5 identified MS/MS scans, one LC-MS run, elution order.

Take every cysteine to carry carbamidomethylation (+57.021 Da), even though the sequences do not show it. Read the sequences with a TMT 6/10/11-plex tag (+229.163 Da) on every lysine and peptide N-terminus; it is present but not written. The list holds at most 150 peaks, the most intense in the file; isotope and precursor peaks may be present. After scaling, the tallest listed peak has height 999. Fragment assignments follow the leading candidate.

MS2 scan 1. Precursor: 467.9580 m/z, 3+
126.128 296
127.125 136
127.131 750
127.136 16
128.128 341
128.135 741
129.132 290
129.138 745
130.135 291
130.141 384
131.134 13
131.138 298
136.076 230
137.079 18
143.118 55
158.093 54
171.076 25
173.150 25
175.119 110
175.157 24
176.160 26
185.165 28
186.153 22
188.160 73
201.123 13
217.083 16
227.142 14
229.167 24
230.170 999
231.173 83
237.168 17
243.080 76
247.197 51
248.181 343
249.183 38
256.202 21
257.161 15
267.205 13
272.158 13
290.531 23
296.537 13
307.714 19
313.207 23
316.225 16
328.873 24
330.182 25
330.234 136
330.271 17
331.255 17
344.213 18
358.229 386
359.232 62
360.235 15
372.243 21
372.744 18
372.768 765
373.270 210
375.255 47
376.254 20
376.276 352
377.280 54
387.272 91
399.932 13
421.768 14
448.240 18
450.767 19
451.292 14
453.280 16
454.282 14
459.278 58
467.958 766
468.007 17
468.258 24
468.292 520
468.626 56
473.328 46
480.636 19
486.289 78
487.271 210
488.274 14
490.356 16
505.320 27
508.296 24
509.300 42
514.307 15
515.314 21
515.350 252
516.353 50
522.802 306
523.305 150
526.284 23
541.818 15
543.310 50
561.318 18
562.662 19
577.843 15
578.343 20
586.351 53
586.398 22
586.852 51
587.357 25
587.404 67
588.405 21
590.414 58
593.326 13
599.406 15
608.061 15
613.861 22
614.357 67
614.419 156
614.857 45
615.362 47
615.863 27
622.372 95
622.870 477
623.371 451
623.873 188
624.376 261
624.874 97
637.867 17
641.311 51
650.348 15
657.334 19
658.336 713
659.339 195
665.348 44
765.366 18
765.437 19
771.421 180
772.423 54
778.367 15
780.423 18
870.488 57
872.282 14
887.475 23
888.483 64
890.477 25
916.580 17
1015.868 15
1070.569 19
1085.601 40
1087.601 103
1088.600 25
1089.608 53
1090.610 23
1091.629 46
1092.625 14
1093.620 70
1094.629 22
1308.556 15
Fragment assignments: 230.170 -> tag ion, 467.958 -> parent 3+, 372.768 -> y4 2+, 127.131 -> reporter ion, 129.138 -> reporter ion, 128.135 -> reporter ion, 658.336 -> b4, 468.292 -> parent 3+ isotope, 358.229 -> b1, 130.141 -> reporter ion, 376.276 -> y1, 128.128 -> reporter ion, 131.138 -> reporter ion, 126.128 -> reporter ion, 130.135 -> reporter ion, 129.132 -> reporter ion, 515.350 -> y2-NH3, 373.270 -> y4 2+ isotope, 659.339 -> b4 isotope, 771.421 -> b5, 614.419 -> y3-NH3, 127.125 -> reporter ion, 330.234 -> a1, 231.173 -> tag ion isotope, 486.289 -> b2, 359.232 -> b1 isotope, 870.488 -> b6, 468.626 -> parent 3+ 2nd isotope, 377.280 -> y1 isotope, 772.423 -> b5 isotope, 641.311 -> b4-NH3, 543.310 -> b3, 516.353 -> y2-NH3 isotope, 526.284 -> b3-NH3, 515.314 -> a3, 307.714 -> y3-NH3 2+, 916.580 -> y6, 316.225 -> y3 2+, 127.136 -> reporter ion, 360.235 -> b1 2nd isotope, 514.307 -> y7-NH3 2+, 421.768 -> y5-NH3 2+, 131.134 -> reporter ion
Top hit: QQGDLVRK
Confidence: 99%
Mods: only the fixed ones
Theoretical neutral mass: 1400.8505 Da
Explained intensity: 65%
Organism: Homo sapiens
Order not fixed by the main ion series: none

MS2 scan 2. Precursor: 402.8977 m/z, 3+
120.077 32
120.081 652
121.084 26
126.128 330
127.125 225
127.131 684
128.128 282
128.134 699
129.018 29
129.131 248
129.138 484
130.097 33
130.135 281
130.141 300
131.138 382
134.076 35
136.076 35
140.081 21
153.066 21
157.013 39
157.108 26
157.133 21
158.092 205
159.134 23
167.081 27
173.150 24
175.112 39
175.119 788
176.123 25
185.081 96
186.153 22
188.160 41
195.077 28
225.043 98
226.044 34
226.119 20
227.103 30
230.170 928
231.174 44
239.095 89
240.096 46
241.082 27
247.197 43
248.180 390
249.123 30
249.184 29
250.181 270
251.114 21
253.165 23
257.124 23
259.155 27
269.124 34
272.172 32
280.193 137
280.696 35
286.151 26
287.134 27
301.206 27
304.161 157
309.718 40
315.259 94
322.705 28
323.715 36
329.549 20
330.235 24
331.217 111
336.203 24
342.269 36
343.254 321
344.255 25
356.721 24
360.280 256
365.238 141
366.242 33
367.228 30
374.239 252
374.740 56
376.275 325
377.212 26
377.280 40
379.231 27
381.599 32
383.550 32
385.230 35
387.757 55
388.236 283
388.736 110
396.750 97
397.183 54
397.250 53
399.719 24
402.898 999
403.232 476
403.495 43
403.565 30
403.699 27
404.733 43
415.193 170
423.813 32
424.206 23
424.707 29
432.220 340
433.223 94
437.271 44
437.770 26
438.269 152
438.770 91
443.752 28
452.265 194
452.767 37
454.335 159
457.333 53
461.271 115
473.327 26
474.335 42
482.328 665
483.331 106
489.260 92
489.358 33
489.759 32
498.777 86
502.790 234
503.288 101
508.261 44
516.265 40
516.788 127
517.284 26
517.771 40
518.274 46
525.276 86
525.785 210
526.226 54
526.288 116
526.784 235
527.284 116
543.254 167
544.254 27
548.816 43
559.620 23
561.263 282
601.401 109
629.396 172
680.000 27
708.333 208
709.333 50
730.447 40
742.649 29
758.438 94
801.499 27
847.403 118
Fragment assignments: 402.898 -> parent 3+, 230.170 -> tag ion, 175.119 -> y1, 128.134 -> reporter ion, 127.131 -> reporter ion, 482.328 -> b2-NH3, 120.081 -> imm. F, 129.138 -> reporter ion, 403.232 -> parent 3+ isotope, 131.138 -> reporter ion, 432.220 -> y3, 126.128 -> reporter ion, 343.254 -> b1, 130.141 -> reporter ion, 388.236 -> b4 2+, 128.128 -> reporter ion, 561.263 -> y4, 130.135 -> reporter ion, 250.181 -> b2 2+, 129.131 -> reporter ion, 127.125 -> reporter ion, 708.333 -> y5, 158.092 -> y1-NH3, 452.265 -> b5 2+, 629.396 -> b3-NH3, 415.193 -> y3-NH3, 543.254 -> y4-H2O, 304.161 -> y2, 516.788 -> b6 2+, 847.403 -> y6-NH3, 388.736 -> b4 2+ isotope, 483.331 -> b2-NH3 isotope, 433.223 -> internal RFE, 315.259 -> a1, 758.438 -> b4-NH3, 709.333 -> y5 isotope, 231.174 -> tag ion isotope, 452.767 -> b5 2+ isotope, 323.715 -> b3 2+, 403.565 -> parent 3+ 2nd isotope, 443.752 -> b5-NH3 2+, 287.134 -> y2-NH3, 379.231 -> b4-H2O 2+, 544.254 -> y4-H2O isotope, 157.108 -> y1-H2O, 121.084 -> imm. F isotope, 286.151 -> y2-H2O, 344.255 -> b1 isotope, 176.123 -> y1 isotope, 424.206 -> y6-NH3 2+
Top hit: LRFEQER
Confidence: 99%
Mods: only the fixed ones
Theoretical neutral mass: 1205.6720 Da
Explained intensity: 66%
Order not fixed by the main ion series: none

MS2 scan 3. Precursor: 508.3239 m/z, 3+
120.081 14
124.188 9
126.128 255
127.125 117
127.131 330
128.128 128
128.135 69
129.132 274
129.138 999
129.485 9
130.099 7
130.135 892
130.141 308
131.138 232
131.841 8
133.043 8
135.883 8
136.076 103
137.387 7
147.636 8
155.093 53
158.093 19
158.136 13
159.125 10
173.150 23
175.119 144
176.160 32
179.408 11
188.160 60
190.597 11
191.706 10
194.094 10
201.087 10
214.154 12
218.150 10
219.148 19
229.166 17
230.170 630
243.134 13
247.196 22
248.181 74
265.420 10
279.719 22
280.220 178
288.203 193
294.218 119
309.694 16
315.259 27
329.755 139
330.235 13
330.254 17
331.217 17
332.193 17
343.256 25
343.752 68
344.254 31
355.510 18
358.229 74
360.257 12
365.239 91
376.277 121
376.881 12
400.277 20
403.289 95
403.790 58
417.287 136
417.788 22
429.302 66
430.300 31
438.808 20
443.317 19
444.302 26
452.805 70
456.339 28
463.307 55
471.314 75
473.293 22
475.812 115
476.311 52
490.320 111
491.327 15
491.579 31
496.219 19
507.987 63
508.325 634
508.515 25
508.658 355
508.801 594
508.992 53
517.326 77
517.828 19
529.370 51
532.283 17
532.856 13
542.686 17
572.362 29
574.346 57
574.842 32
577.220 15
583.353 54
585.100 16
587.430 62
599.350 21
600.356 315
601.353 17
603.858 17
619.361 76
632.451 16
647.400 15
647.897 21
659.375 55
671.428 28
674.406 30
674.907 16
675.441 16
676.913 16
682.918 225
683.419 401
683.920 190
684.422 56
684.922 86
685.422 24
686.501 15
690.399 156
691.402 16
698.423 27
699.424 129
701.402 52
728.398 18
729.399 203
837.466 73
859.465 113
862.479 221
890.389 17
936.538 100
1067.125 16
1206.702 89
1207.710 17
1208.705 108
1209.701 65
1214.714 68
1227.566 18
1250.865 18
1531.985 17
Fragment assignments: 129.138 -> reporter ion, 130.135 -> reporter ion, 508.325 -> parent 3+, 230.170 -> tag ion, 508.658 -> parent 3+ isotope, 127.131 -> reporter ion, 130.141 -> reporter ion, 129.132 -> reporter ion, 126.128 -> reporter ion, 131.138 -> reporter ion, 690.399 -> y4, 417.287 -> b3 2+, 128.128 -> reporter ion, 376.277 -> y1, 294.218 -> b1 2+, 127.125 -> reporter ion, 490.320 -> y2, 936.538 -> y6, 517.326 -> b5 2+, 619.361 -> y3, 837.466 -> y5, 452.805 -> b4 2+, 128.135 -> reporter ion, 343.752 -> b2 2+, 587.430 -> b1, 574.346 -> b6 2+, 508.992 -> parent 3+ 2nd isotope, 344.254 -> b2 2+ isotope, 473.293 -> y2-NH3, 417.788 -> b3 2+ isotope, 517.828 -> b5 2+ isotope, 601.353 -> y3-H2O, 691.402 -> y4 isotope, 686.501 -> b2, 491.327 -> y2 isotope, 120.081 -> imm. F
Top hit: KVFAENK
Confidence: 99%
Mods: only the fixed ones
Theoretical neutral mass: 1521.9487 Da
Explained intensity: 53%
Organism: Homo sapiens
Order not fixed by the main ion series: none

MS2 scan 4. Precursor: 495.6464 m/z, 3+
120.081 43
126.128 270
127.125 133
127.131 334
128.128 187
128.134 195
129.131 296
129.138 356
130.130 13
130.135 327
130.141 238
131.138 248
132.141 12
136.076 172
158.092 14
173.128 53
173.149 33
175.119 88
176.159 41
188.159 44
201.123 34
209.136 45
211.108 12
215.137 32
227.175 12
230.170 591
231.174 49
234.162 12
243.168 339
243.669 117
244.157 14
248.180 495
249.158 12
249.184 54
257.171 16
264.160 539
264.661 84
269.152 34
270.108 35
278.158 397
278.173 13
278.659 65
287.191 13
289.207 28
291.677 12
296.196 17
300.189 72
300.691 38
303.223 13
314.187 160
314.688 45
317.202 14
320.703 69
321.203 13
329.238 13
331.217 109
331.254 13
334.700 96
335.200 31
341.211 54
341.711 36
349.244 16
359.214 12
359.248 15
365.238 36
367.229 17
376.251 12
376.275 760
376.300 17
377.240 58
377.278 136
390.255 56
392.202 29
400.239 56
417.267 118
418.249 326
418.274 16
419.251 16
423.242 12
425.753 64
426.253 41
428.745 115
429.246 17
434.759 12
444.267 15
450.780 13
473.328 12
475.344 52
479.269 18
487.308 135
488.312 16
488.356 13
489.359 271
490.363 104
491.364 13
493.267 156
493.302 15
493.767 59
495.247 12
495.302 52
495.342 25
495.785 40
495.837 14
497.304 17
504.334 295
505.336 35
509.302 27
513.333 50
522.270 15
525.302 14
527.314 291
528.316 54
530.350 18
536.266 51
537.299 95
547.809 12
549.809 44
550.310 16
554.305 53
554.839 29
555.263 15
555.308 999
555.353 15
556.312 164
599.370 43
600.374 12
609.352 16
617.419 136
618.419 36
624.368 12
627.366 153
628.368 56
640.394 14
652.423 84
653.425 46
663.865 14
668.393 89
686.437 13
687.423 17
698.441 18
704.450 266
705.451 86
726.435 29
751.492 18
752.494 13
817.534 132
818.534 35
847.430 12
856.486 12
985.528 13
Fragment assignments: 555.308 -> b3, 376.275 -> y1, 230.170 -> tag ion, 278.158 -> b3 2+, 129.138 -> reporter ion, 127.131 -> reporter ion, 130.135 -> reporter ion, 418.249 -> b2, 129.131 -> reporter ion, 504.334 -> y2, 527.314 -> a3, 126.128 -> reporter ion, 704.450 -> y4, 131.138 -> reporter ion, 130.141 -> reporter ion, 128.134 -> reporter ion, 128.128 -> reporter ion, 556.312 -> b3 isotope, 377.278 -> y1 isotope, 617.419 -> y3, 487.308 -> y2-NH3, 127.125 -> reporter ion, 817.534 -> y5, 331.217 -> b1, 334.700 -> b4 2+, 537.299 -> b3-H2O, 668.393 -> b4, 705.451 -> y4 isotope, 278.659 -> b3 2+ isotope, 425.753 -> b6-H2O 2+, 400.239 -> b2-H2O, 390.255 -> a2, 528.316 -> a3 isotope, 173.128 -> internal LS-CO, 231.174 -> tag ion isotope, 426.253 -> b6-H2O 2+ isotope, 618.419 -> y3 isotope, 818.534 -> y5 isotope, 505.336 -> y2 isotope, 269.152 -> b3-H2O 2+, 201.123 -> internal LS, 335.200 -> b4 2+ isotope, 687.423 -> y4-NH3, 419.251 -> b2 isotope, 488.312 -> y2-NH3 isotope, 359.248 -> y1-NH3, 640.394 -> a4, 244.157 -> y2-NH3 2+, 686.437 -> y4-H2O, 130.130 -> reporter ion, 303.223 -> a1, 434.759 -> b6 2+, 227.175 -> internal IL, 132.141 -> reporter ion isotope
Top hit: TSHILSLQK
Confidence: 99%
Mods: only the fixed ones
Theoretical neutral mass: 1483.9128 Da
Explained intensity: 62%
Organism: Homo sapiens
Order not fixed by the main ion series: none

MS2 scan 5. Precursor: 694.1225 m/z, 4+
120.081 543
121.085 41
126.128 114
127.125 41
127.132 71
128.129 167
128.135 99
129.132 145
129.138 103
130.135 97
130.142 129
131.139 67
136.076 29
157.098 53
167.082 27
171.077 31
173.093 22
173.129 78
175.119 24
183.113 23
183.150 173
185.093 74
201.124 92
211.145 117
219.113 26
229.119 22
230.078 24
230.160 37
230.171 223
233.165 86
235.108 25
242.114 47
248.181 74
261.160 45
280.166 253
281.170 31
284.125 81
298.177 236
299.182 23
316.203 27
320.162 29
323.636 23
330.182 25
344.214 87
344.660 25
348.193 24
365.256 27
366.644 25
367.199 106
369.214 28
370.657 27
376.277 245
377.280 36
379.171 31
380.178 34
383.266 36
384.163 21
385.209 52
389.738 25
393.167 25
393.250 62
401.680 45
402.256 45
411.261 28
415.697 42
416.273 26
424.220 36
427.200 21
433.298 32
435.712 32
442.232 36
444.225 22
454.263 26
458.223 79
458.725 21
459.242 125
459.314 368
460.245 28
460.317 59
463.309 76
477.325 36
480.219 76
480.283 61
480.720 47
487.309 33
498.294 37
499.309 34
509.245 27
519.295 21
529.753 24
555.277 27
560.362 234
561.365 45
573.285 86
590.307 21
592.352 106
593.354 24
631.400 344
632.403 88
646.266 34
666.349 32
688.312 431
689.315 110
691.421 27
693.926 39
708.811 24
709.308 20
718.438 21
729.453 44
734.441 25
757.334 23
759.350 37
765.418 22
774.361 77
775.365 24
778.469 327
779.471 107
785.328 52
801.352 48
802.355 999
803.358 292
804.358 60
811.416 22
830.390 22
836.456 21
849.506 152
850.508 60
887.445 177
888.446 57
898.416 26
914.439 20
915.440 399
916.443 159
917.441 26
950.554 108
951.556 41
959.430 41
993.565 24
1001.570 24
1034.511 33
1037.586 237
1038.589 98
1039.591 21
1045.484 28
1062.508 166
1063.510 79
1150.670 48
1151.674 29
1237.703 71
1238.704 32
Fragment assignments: 802.355 -> b5, 120.081 -> imm. F, 688.312 -> b4, 915.440 -> b6, 459.314 -> y2-H2O, 631.400 -> y4-CH4SO, 778.469 -> y5-CH4SO, 803.358 -> b5 isotope, 280.166 -> internal LSP-H2O, 376.277 -> y1, 1037.586 -> y8-CH4SO, 298.177 -> internal LSP, 560.362 -> y3-CH4SO, 230.171 -> tag ion, 887.445 -> a6, 128.129 -> reporter ion, 1062.508 -> b7, 916.443 -> b6 isotope, 849.506 -> y6-CH4SO, 129.132 -> reporter ion, 130.142 -> reporter ion, 459.242 -> b2, 126.128 -> reporter ion, 689.315 -> b4 isotope, 950.554 -> y7-CH4SO, 779.471 -> y5-CH4SO isotope, 129.138 -> reporter ion, 128.135 -> reporter ion, 1038.589 -> y8-CH4SO isotope, 130.135 -> reporter ion, 632.403 -> y4-CH4SO isotope, 344.214 -> b1, 573.285 -> b3, 1063.510 -> b7 isotope, 774.361 -> a5, 1237.703 -> y10-CH4SO, 127.132 -> reporter ion, 131.139 -> reporter ion, 804.358 -> b5 2nd isotope, 850.508 -> y6-CH4SO isotope, 460.317 -> y2-H2O isotope, 888.446 -> a6 isotope, 385.209 -> internal SPLS, 785.328 -> b5-NH3, 1150.670 -> y9-CH4SO, 561.365 -> y3-CH4SO isotope, 127.125 -> reporter ion, 951.556 -> y7-CH4SO isotope, 121.085 -> imm. F isotope, 498.294 -> internal PLSIS, 230.160 -> y2-H2O 2+, 377.280 -> y1 isotope, 477.325 -> y2, 1034.511 -> a7, 1238.704 -> y10-CH4SO isotope, 281.170 -> internal LSP-H2O isotope, 320.162 -> internal TAF, 1151.674 -> y9-CH4SO isotope, 460.245 -> b2 isotope, 411.261 -> internal LSPL, 1045.484 -> b7-NH3, 555.277 -> b3-H2O, 917.441 -> b6 2nd isotope, 898.416 -> b6-NH3, 330.182 -> internal FLS-H2O, 775.365 -> a5 isotope, 348.193 -> internal FLS, 299.182 -> internal LSP isotope, 1039.591 -> y8-CH4SO 2nd isotope
Top hit: NDNDNIFLSPLSISTAFAM[+15.9949]TK
Confidence: 90%
Mods: oxidation on M19
Theoretical neutral mass: 2772.4410 Da
Explained intensity: 73%
Organism: Homo sapiens
Order not fixed by the main ion series: L8-M19

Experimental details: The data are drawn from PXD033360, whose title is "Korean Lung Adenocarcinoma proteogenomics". Sample source (organism): Homo sapiens. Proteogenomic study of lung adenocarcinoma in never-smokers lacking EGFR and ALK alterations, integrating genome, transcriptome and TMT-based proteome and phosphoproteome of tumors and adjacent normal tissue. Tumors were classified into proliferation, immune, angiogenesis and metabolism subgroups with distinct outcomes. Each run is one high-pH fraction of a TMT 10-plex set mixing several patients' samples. Sample details: material: lung tissue; clinical group: never-smoker lung adenocarcinoma without EGFR or ALK alteration; extract: tryptic peptides, high-pH reversed-phase fraction, global proteome; fraction: 21. The digestion used trypsin. Fragmentation: HCD; instrument: Q Exactive.